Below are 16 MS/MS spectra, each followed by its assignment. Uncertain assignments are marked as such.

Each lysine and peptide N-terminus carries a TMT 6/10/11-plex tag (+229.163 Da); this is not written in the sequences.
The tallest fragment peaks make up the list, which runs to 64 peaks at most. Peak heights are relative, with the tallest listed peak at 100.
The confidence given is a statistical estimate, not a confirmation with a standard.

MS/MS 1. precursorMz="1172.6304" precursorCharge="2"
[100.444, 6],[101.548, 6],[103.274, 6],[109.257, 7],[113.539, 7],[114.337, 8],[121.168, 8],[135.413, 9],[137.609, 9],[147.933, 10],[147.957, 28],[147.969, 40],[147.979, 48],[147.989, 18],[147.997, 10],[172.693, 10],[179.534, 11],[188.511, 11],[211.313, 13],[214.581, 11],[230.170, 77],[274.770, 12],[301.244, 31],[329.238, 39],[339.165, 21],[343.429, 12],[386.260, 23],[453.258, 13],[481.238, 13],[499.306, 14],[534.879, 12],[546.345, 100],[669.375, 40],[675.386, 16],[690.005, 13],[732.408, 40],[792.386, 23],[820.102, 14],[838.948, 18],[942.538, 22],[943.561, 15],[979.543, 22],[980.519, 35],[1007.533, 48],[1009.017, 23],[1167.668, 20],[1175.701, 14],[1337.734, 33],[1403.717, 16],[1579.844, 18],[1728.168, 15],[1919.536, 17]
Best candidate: VGP[Oxidation]P[Oxidation]GPP[Oxidation]GAP[Oxidation]GPAGPLGEP[Oxidation]GK (prob. 70%)
Neutral mass: 2343.246 Da
Peak labels:
mz,ion
546.345,y3
230.170,cleaved tag
1007.533,b9
732.408,y5
669.375,b5
329.238,b1
1337.734,y12
301.244,a1
386.260,b2
942.538,y7
979.543,a9
339.165,PP[Oxidation]GA internal
675.386,y4
499.306,b3

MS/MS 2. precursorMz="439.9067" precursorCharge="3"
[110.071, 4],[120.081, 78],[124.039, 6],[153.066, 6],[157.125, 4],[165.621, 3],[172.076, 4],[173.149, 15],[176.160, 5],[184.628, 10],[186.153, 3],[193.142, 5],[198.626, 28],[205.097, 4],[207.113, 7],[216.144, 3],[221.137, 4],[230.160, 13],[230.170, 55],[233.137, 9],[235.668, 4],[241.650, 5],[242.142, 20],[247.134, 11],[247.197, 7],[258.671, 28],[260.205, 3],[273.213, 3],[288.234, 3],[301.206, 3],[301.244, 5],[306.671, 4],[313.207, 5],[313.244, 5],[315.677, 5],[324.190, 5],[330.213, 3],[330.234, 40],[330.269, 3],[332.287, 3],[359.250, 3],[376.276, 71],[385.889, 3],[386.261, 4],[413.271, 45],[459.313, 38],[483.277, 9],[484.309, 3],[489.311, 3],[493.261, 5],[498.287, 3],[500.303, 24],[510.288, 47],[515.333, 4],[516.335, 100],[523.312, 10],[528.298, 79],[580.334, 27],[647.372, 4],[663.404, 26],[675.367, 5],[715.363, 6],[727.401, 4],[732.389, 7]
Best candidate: no peptide assigned
Neutral mass: 1316.698 Da

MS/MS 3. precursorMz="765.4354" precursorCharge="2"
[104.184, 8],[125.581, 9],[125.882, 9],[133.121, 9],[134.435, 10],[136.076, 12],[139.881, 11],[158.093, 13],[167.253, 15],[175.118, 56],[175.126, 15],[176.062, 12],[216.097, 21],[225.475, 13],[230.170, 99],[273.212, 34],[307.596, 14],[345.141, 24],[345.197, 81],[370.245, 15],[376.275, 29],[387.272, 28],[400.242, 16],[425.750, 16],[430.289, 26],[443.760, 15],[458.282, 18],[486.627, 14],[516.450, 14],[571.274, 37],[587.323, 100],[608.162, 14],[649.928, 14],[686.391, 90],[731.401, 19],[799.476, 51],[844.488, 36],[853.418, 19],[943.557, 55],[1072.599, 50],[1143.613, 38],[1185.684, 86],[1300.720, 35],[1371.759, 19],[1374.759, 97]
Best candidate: DIEVLSQEIVR (prob. 90%)
Explained intensity: 64% | Protein's organism: Canis lupus | Neutral mass: 1528.856 Da
Peak labels:
mz,ion
587.323,b3
230.170,cleaved tag
686.391,b4
1185.684,y10
345.197,b1
175.118,y1
943.557,y8
799.476,b5
1072.599,y9
1143.613,b8
844.488,y7
387.272,y3
430.289,a2
345.141,SQE internal
216.097,SQ internal
731.401,y6
458.282,b2
370.245,y3-NH3
158.093,y1-NH3

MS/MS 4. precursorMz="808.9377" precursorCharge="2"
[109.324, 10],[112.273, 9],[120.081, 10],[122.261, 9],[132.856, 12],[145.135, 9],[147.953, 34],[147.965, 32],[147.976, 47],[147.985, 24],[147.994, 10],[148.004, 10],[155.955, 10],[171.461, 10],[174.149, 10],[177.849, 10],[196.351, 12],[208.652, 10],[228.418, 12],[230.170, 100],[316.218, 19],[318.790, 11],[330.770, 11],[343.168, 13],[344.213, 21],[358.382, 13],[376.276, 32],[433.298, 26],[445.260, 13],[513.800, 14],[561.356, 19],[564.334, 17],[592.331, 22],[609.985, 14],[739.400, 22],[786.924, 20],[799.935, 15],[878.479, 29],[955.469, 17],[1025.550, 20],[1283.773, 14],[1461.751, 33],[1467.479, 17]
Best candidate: NTFFSETGAGK (prob. 99%)
Explained intensity: 47% | Neutral mass: 1615.861 Da | Peptide ends: one end was not made by the enzyme
Peak labels:
mz,ion
230.170,cleaved tag
376.276,y1
878.479,y7
433.298,y2
592.331,b3
739.400,b4
344.213,b1
1025.550,y8
561.356,y4
316.218,a1
955.469,b6
564.334,a3
799.935,p-H2O++
445.260,b2
120.081,imm(F)

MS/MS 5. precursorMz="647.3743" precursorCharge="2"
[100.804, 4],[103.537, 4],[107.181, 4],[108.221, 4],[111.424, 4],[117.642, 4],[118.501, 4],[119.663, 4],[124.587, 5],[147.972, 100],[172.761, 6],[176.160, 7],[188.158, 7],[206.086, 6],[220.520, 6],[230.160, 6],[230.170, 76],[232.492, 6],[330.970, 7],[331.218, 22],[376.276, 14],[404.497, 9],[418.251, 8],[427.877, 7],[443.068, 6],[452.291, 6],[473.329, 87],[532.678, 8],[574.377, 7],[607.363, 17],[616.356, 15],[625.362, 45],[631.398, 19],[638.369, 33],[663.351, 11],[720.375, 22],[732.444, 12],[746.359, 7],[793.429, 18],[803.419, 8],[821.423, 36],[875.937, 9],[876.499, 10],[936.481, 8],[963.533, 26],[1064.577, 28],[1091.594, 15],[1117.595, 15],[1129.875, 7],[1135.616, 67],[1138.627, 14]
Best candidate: TSGSTGTPK (prob. 99%)
Explained intensity: 46% | Neutral mass: 1292.734 Da | Peptide ends: one end was not made by the enzyme
Peak labels:
mz,ion
473.329,y2
230.170,cleaved tag
821.423,b7
638.369,p-H2O++
963.533,y8
331.218,b1
720.375,b6
631.398,y4
793.429,a7
376.276,y1
732.444,y5
663.351,b5
876.499,y7
418.251,b2
574.377,y3

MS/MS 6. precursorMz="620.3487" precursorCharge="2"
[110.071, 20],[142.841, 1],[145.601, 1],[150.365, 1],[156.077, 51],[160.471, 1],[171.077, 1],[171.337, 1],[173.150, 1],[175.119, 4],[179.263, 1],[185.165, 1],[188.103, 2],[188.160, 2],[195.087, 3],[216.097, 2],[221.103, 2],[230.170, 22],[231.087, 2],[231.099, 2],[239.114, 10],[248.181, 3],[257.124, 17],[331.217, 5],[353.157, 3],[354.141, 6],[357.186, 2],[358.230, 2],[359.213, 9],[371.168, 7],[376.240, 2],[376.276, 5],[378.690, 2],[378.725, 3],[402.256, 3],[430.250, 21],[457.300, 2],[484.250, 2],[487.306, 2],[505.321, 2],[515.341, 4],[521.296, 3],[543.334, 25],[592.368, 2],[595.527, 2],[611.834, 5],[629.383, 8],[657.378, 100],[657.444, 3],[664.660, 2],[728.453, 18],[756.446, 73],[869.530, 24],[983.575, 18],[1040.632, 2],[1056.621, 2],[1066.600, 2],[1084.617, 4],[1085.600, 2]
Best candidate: EALNVINTH (prob. 99%)
Explained intensity: 87% | Protein's organism: Canis lupus | Neutral mass: 1238.683 Da | Peptide ends: one end was not made by the enzyme
Peak labels:
mz,ion
657.378,b4
756.446,b5
156.077,y1
543.334,b3
869.530,b6
230.170,cleaved tag
430.250,b2
110.071,imm(H)
728.453,a5
983.575,b7
257.124,y2
239.114,y2-H2O
359.213,b1
629.383,a4
371.168,y3
354.141,y3-NH3
331.217,a1
611.834,p-NH3++
515.341,a3
1084.617,b8
402.256,a2
353.157,y3-H2O
1056.621,a8
484.250,y4
216.097,NT internal
188.103,NT-CO internal

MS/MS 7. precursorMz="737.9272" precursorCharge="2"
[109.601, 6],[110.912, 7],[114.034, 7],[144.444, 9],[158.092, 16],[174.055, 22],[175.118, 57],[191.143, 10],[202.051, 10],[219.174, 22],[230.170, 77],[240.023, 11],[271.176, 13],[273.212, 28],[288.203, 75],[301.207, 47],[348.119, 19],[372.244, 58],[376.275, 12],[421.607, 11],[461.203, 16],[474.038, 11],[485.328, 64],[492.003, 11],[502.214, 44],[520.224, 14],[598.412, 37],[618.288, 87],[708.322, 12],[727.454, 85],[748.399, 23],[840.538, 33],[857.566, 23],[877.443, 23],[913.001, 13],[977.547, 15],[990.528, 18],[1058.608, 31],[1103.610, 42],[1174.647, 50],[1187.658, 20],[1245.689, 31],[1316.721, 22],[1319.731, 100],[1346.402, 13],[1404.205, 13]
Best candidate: AALLELW[Dioxidation]ELR (prob. 90%)
Explained intensity: 67% | Neutral mass: 1473.840 Da
Peak labels:
mz,ion
618.288,y4-NH3
727.454,b5
230.170,cleaved tag
288.203,y2
485.328,b3
372.244,b2
175.118,y1
1174.647,y9
301.207,b1
1103.610,y8
598.412,b4
840.538,b6
1058.608,b7
273.212,a1
748.399,y5
877.443,y6
1187.658,b8
348.119,W[Dioxidation]E internal
990.528,y7
158.092,y1-NH3
461.203,ELW[Dioxidation] internal
271.176,y2-NH3

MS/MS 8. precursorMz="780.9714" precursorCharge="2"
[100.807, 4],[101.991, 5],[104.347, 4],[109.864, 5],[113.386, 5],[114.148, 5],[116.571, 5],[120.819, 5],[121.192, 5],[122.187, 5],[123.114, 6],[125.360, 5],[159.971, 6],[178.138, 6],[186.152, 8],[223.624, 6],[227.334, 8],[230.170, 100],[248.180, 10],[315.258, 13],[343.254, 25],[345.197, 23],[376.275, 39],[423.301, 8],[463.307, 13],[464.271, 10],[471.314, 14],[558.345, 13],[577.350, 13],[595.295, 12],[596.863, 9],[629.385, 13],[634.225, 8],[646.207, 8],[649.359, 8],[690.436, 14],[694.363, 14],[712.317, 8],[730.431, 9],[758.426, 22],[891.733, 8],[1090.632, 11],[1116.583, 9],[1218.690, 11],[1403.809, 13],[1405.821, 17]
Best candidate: LQSAELLNSK (prob. 99%)
Explained intensity: 54% | Neutral mass: 1559.928 Da | Peptide ends: one end was not made by the enzyme
Peak labels:
mz,ion
230.170,cleaved tag
376.275,y1
343.254,b1
758.426,b5
690.436,y4
471.314,b2
558.345,b3
629.385,b4
315.258,a1
463.307,y2
577.350,y3
1218.690,y9
1090.632,y8
730.431,a5

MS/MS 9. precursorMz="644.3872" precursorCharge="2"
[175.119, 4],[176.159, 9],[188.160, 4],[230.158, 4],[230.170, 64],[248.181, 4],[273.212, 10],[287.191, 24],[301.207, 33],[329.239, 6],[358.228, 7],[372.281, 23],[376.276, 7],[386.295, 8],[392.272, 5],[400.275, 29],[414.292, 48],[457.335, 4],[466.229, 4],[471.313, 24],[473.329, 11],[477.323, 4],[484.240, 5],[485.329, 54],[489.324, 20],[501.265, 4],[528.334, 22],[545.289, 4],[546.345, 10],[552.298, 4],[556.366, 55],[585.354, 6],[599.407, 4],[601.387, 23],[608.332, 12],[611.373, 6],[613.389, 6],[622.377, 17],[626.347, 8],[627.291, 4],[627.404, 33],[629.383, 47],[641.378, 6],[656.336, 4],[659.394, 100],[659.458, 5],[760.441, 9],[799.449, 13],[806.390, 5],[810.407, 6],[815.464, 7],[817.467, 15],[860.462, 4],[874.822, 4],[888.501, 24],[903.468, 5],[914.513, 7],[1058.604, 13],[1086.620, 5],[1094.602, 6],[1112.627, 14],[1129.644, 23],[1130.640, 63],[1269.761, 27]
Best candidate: GIAGTP[Oxidation]GP[Oxidation]K (prob. 75%)
Neutral mass: 1286.760 Da
Peak labels:
mz,ion
659.394,y4
230.170,cleaved tag
629.383,b5
400.275,b2
471.313,b3
287.191,b1
888.501,y7
601.387,a5
372.281,a2
528.334,b4
489.324,y2
817.467,y6
799.449,b7
546.345,y3
760.441,y5
376.276,y1
641.378,y4-H2O
611.373,b5-H2O

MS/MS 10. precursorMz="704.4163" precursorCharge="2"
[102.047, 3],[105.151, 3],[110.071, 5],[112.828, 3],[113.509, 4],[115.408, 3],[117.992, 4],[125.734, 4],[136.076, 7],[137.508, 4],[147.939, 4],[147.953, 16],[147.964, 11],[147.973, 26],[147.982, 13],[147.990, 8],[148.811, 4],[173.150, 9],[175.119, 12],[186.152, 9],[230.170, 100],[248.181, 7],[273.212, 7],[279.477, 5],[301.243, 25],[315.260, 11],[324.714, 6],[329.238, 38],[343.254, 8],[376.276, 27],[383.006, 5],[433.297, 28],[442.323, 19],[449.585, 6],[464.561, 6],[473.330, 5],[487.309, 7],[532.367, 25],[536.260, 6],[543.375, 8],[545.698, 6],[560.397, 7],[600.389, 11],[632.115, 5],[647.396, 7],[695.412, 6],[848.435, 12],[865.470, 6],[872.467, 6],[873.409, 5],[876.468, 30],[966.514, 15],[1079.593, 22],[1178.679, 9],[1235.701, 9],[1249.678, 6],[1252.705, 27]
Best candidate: VLTW[Dioxidation]DVGK (prob. 90%)
Explained intensity: 53% | Protein's organism: Canis lupus | Neutral mass: 1406.818 Da
Peak labels:
mz,ion
230.170,cleaved tag
329.238,b1
876.468,b5
433.297,y2
376.276,y1
532.367,y3
301.243,a1
1079.593,y7
442.323,b2
966.514,y6
848.435,y5-NH3
543.375,b3
647.396,y4
865.470,y5
695.412,p-H2O++

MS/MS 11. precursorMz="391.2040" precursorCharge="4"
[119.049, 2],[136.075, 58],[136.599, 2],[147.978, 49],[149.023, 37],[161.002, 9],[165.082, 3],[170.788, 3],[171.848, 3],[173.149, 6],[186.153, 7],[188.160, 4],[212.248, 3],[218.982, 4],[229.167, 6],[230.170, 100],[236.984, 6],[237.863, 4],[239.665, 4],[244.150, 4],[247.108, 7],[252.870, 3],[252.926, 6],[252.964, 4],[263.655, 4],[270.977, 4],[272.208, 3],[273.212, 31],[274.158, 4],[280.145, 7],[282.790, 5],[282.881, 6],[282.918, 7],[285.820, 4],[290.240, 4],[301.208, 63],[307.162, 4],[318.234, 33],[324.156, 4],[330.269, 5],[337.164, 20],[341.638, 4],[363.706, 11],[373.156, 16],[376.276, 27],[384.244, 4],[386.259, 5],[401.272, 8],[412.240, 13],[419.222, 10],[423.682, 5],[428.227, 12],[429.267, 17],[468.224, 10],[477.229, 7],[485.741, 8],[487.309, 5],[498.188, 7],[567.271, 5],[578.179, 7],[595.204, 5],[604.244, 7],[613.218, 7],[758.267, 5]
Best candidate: none found
Neutral mass: 1560.787 Da

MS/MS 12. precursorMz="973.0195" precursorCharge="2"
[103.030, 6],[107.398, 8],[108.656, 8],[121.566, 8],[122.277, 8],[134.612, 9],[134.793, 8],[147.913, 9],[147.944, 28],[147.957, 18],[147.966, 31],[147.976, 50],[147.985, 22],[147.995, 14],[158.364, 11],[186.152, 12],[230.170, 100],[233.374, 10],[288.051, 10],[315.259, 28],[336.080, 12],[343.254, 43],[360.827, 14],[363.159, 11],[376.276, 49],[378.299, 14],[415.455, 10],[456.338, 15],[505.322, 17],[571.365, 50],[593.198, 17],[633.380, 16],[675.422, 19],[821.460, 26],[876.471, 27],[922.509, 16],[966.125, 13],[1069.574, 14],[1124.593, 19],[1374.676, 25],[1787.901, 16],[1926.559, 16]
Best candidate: LLDSW[Dioxidation]FTSTQEK (prob. 90%)
Explained intensity: 52% | Protein's organism: Canis lupus | Neutral mass: 1944.024 Da
Peak labels:
mz,ion
230.170,cleaved tag
571.365,b3
376.276,y1
343.254,b1
315.259,a1
876.471,b5
821.460,y5
1374.676,y9
1124.593,b7
505.322,y2
633.380,y3
922.509,y6
456.338,b2
1069.574,y7

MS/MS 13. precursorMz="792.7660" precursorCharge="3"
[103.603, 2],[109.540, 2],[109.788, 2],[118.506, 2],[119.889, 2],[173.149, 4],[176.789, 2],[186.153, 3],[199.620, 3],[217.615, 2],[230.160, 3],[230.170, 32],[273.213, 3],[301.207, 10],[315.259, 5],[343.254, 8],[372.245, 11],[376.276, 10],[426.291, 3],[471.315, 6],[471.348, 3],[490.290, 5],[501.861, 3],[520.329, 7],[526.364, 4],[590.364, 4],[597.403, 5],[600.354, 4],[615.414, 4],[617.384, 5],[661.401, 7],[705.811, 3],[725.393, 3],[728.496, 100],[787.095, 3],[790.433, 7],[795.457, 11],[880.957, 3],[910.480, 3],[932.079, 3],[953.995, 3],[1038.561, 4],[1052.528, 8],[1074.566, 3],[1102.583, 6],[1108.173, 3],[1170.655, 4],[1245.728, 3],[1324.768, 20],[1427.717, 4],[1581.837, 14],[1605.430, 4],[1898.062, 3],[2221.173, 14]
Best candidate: AAVEW[Trp->Kynurenin]FDGKDFQGSK (prob. 90%)
Explained intensity: 39% | Neutral mass: 2375.276 Da
Peak labels:
mz,ion
230.170,cleaved tag
1324.768,y8
1581.837,b10
372.245,b2
795.457,y5
376.276,y1
301.207,b1
1052.528,b7
520.329,y3
790.433,b5
471.315,b3
600.354,b4
725.393,b9-NH3++
273.213,a1
910.480,y6
787.095,p-NH3+++

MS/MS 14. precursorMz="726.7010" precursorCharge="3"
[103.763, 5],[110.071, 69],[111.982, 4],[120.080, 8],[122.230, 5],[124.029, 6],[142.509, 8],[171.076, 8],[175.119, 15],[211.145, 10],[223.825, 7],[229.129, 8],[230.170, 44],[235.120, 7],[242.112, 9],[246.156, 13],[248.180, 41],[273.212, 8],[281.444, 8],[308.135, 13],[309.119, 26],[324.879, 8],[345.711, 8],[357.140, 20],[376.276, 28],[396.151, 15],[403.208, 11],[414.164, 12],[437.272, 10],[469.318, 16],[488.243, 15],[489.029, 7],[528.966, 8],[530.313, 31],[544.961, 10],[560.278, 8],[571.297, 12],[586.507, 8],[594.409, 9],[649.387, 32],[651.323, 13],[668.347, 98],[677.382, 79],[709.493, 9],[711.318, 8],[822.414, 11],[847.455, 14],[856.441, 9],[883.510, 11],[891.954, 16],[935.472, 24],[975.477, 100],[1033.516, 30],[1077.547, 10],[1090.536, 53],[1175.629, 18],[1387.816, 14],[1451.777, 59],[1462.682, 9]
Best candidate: GVSGFP[Oxidation]GADGIP[Oxidation]GHPGQGGPR (prob. 70%)
Neutral mass: 2177.081 Da
Peak labels:
mz,ion
975.477,y10
668.347,y7
677.382,b5
110.071,imm(H)
1090.536,b10
230.170,cleaved tag
649.387,a5
530.313,b4
1033.516,b9
357.140,P[Oxidation]GAD internal
488.243,y10++
175.119,y1
847.455,b7
308.135,P[Oxidation]GH internal
651.323,y7-NH3
414.164,P[Oxidation]GADG internal
571.297,y6
403.208,y8++
242.112,P[Oxidation]GA internal
171.076,P[Oxidation]G internal
120.080,imm(F)
235.120,HP internal

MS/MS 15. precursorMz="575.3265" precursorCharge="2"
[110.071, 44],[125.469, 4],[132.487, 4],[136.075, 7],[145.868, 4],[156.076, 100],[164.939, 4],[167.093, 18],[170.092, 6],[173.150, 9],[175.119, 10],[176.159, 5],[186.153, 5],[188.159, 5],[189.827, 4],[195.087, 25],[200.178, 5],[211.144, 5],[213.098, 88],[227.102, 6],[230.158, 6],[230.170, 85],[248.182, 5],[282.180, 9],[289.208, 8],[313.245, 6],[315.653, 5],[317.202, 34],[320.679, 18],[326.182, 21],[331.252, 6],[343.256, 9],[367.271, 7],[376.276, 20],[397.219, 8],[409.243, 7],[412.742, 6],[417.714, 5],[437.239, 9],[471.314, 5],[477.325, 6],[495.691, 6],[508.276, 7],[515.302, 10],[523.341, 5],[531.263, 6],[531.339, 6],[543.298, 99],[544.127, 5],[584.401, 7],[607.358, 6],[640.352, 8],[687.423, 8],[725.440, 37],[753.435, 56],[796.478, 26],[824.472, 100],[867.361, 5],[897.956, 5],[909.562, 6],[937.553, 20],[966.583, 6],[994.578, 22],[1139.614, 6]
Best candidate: SPEPLALGH (prob. 99%)
Explained intensity: 77% | Neutral mass: 1148.638 Da | Peptide ends: one end was not made by the enzyme
Peak labels:
mz,ion
824.472,b6
156.076,y1
543.298,b3
213.098,y2
230.170,cleaved tag
753.435,b5
110.071,imm(H)
725.440,a5
317.202,b1
796.478,a6
195.087,y2-H2O
994.578,b8
326.182,y3
937.553,b7
515.302,a3
437.239,PEPL internal
282.180,PLA internal
397.219,y4
289.208,a1
640.352,b4
508.276,PEPLA internal
607.358,y6
227.102,PE internal
909.562,a7
966.583,a8
211.144,PL internal

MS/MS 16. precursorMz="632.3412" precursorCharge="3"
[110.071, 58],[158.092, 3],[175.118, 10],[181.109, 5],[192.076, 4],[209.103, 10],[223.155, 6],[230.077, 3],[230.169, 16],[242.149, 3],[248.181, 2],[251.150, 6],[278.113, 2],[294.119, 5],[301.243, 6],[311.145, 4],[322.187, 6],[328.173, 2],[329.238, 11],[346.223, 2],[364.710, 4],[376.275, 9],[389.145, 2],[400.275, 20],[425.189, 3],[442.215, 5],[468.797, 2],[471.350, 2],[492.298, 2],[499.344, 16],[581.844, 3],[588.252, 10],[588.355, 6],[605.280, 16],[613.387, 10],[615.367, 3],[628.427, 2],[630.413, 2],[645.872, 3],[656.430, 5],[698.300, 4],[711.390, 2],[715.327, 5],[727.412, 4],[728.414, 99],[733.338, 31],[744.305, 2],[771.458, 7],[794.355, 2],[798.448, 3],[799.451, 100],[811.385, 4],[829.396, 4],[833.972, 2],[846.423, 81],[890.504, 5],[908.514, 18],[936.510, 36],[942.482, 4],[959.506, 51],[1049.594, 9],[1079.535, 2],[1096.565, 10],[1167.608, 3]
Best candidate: VAVNDAHLLQYNH[Oxidation]R (prob. 90%)
Explained intensity: 90% | Neutral mass: 1894.002 Da
Peak labels:
mz,ion
799.451,b6
728.414,b5
846.423,y6
110.071,imm(H)
959.506,y7
936.510,b7
733.338,y5
400.275,b2
908.514,a7
499.344,b3
605.280,y4
230.169,cleaved tag
329.238,b1
613.387,b4
209.103,AH internal
1096.565,y8
588.252,y4-NH3
175.118,y1
1049.594,b8
771.458,a6
251.150,HL internal
223.155,HL-CO internal
301.243,a1
322.187,AHL internal
442.215,y3
181.109,AH-CO internal
829.396,y6-NH3
311.145,y2-NH3
942.482,y7-NH3
425.189,y3-NH3
230.077,ND internal
1167.608,y9
158.092,y1-NH3
242.149,LQ internal
581.844,b9++
645.872,b10++
278.113,YN internal
471.350,a3
328.173,y2
711.390,b5-NH3
1079.535,y8-NH3

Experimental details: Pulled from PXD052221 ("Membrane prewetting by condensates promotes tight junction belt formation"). The sample derives from Canis lupus familiaris. The protein sample was treated with trypsin for digestion. MS/MS acquired on Orbitrap Fusion Lumos.